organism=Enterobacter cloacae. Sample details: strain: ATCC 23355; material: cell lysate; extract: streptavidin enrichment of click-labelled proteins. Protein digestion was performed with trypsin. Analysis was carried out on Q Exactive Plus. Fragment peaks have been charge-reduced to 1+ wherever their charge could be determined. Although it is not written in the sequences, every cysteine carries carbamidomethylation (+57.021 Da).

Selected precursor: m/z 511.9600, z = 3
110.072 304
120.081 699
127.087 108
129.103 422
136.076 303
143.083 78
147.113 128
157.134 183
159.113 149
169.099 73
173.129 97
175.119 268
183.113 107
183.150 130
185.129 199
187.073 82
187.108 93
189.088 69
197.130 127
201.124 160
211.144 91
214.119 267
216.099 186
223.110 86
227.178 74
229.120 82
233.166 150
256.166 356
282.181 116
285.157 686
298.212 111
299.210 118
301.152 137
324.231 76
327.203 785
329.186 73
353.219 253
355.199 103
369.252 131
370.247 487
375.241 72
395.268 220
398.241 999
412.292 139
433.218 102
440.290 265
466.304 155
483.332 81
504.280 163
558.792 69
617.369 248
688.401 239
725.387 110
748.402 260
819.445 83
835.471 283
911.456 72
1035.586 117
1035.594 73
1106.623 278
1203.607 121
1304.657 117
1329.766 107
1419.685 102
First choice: VSQLASLFADQVKK 99%
Molecular formula: C69H116N18O21
Calculated mass: 1532.8562 Da
Share of listed intensity explained: 22%
Bonds covered: 7 of 13
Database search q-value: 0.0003
Protein's organism: Enterobacter cloacae
Measured neutral mass: 1532.858 Da
Residues whose order the peaks leave open: V1-S2, Q3-L4, S6-L7, D10-K13
Fragment ions:
110.072 304 n/a
120.081 699 Imm-F
127.087 108 n/a
129.103 422 y1-H2O
136.076 303 n/a
143.083 78 n/a
147.113 128 y1
157.134 183 n/a
159.113 149 a2
169.099 73 b2-H2O
173.129 97 n/a
175.119 268 n/a
183.113 107 n/a
183.150 130 n/a
185.129 199 n/a
187.073 82 n/a
187.108 93 b2
189.088 69 n/a
197.130 127 n/a
201.124 160 n/a
211.144 91 n/a
214.119 267 n/a
216.099 186 n/a
223.110 86 n/a
227.178 74 n/a
229.120 82 n/a
233.166 150 n/a
256.166 356 n/a
282.181 116 n/a
285.157 686 n/a
298.212 111 n/a
299.210 118 n/a
301.152 137 n/a
324.231 76 n/a
327.203 785 n/a
329.186 73 n/a
353.219 253 n/a
355.199 103 n/a
369.252 131 n/a
370.247 487 n/a
375.241 72 n/a
395.268 220 n/a
398.241 999 n/a
412.292 139 n/a
433.218 102 n/a
440.290 265 n/a
466.304 155 n/a
483.332 81 n/a
504.280 163 n/a
558.792 69 n/a
617.369 248 y5
688.401 239 y6
725.387 110 n/a
748.402 260 n/a
819.445 83 n/a
835.471 283 y7
911.456 72 n/a
1035.586 117 y9
1035.594 73 n/a
1106.623 278 y10
1203.607 121 n/a
1304.657 117 n/a
1329.766 107 y12-H2O
1419.685 102 n/a